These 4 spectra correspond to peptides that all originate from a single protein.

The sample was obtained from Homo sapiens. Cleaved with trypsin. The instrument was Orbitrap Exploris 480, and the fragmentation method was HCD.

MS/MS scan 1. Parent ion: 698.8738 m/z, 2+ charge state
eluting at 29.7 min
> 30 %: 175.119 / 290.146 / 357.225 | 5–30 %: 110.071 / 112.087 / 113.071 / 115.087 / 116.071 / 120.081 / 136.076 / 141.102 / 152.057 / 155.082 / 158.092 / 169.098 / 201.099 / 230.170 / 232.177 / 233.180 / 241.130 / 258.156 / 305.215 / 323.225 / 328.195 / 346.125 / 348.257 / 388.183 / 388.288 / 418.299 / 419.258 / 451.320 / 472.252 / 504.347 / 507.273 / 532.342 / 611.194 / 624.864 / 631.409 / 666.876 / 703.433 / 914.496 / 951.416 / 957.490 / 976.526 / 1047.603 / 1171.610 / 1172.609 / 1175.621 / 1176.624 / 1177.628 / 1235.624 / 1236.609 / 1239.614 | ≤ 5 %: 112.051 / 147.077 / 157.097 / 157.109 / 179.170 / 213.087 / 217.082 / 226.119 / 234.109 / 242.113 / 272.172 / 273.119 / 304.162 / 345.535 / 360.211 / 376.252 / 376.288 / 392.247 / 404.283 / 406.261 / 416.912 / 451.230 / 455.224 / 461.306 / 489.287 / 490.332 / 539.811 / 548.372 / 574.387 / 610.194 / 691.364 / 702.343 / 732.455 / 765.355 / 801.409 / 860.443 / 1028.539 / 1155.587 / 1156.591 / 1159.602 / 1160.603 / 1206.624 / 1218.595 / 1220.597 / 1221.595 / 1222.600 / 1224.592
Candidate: [TMTpro]-NLVTEDVM[Oxidation]R
ID confidence: 0.99
Labelled peaks: {"R-NH3 immonium": 112.087, "y1-H2O": 157.109, "y1-NH3": 158.092, "y1": 175.119, "y2-CH4SO": 258.156, "whole tag": 305.215, "internal TED": 346.125, "y3-CH4SO": 357.225, "b1": 419.258, "y4-CH4SO": 472.252, "a2": 504.347, "b2": 532.342, "b3": 631.409, "prec-CH4SO²⁺": 666.876, "y6-CH4SO": 702.343, "b4": 732.455, "y7-CH4SO": 801.409, "y8-CH4SO": 914.496, "b6": 976.526}

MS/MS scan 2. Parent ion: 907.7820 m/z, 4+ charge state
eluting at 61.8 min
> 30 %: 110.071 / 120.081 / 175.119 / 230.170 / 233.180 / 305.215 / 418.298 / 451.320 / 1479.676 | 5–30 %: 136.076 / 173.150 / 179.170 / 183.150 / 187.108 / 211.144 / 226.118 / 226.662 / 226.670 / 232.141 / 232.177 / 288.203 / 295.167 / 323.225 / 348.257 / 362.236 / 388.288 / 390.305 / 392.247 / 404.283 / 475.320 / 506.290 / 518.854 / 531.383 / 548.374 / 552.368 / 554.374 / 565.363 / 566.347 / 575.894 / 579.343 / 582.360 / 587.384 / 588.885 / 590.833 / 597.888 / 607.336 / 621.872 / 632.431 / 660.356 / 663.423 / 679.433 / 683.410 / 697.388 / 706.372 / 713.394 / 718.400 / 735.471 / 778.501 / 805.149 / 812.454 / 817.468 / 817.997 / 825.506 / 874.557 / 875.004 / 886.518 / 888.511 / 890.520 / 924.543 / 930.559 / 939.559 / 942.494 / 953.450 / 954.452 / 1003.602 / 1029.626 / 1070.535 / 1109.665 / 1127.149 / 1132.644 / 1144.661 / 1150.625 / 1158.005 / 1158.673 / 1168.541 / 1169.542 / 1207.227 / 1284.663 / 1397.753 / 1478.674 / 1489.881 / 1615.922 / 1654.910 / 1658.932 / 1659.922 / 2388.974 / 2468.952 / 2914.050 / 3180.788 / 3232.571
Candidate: [TMTpro]-SNTPILVDGK[TMTpro]DVMPEVNK[TMTpro]VLDK[TMTpro]
ID confidence: 0.99
Labelled peaks: {"whole tag": 305.215, "b1": 392.247, "y1": 451.320, "b2": 506.290, "y2": 566.347, "a3": 579.343, "b3": 607.336, "y3": 679.433, "y4": 778.501, "b5": 817.468, "y9²⁺": 825.506, "b11²⁺": 875.004, "b12²⁺": 924.543, "b6": 930.559, "b7": 1029.626, "b8": 1144.661}

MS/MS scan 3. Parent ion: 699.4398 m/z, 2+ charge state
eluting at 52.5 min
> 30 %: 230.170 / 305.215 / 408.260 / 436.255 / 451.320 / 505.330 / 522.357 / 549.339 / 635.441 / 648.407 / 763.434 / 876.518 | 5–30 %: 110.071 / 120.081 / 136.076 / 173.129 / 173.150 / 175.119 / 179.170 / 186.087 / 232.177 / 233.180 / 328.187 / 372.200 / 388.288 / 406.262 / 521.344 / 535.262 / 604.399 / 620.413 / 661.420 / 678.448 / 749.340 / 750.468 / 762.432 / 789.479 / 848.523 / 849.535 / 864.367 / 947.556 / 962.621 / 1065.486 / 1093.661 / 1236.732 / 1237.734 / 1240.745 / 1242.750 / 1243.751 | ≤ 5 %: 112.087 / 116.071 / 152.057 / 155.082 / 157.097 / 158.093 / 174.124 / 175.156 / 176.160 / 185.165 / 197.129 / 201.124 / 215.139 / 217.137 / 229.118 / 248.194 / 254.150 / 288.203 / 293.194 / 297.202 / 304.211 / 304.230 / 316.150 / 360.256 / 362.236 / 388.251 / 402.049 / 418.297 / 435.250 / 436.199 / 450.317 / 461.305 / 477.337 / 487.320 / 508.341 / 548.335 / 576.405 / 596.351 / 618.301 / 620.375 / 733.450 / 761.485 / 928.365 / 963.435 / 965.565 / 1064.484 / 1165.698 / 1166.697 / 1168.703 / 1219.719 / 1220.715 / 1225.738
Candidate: [TMTpro]-MLVDLAK[TMTpro]
ID confidence: 0.99
Labelled peaks: {"internal DL-CO": 201.124, "internal DL": 229.118, "whole tag": 305.215, "internal LVD": 328.187, "a1": 408.260, "b1": 436.255, "y1": 451.320, "y2-NH3": 505.330, "a2": 521.344, "y2": 522.357, "b2": 549.339, "a3": 620.413, "y3": 635.441, "b3": 648.407, "y4": 750.468, "b4": 763.434, "a5": 848.523, "y5": 849.535, "b5": 876.518, "b6": 947.556, "y6": 962.621}

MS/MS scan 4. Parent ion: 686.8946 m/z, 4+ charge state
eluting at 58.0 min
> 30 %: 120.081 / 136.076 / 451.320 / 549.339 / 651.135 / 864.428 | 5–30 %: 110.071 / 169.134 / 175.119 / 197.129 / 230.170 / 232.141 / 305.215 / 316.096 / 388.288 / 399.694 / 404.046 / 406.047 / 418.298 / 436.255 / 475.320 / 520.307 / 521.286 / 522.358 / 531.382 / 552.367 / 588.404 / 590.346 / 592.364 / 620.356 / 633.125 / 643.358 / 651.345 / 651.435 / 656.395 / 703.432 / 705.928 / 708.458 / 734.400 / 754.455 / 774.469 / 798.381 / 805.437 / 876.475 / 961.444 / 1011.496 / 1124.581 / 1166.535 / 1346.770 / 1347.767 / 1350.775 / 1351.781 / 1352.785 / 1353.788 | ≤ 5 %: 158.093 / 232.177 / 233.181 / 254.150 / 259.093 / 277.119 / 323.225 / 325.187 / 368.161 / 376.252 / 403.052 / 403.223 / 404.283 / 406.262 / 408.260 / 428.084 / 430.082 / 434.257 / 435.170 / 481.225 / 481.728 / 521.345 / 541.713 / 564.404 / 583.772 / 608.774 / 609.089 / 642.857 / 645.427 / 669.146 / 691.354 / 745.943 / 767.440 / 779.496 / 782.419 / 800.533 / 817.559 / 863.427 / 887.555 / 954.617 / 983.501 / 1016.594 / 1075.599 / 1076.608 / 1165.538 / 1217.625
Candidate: [TMTpro]-MIPCDFLIPVQTQHPIRK[TMTpro]
ID confidence: 0.98
Labelled peaks: {"H immonium": 110.071, "F immonium": 120.081, "whole tag": 305.215, "internal PCD": 316.096, "internal PVQ": 325.187, "a1": 408.260, "b1": 436.255, "y1": 451.320, "a2": 521.345, "b2": 549.339, "y7²⁺": 592.364, "y8²⁺": 656.395, "internal PVQTQH": 691.354, "y9²⁺": 705.928, "y10-NH3²⁺": 745.943, "y10²⁺": 754.455, "y4-NH3": 800.533, "y4": 817.559, "b5": 864.428, "y5": 954.617, "a6": 983.501, "b6": 1011.496, "b7": 1124.581}

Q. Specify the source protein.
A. Glucose-6-phosphate isomerase (GPI, P06744).

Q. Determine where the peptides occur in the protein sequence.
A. NLVTEDVMR (58-66), MLVDLAK (67-73), SNTPILVDGKDVMPEVNKVLDK (107-128), MIPCDFLIPVQTQHPIRK (401-418).

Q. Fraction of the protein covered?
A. The peptides include 56 of the 558 residues of the protein (10%).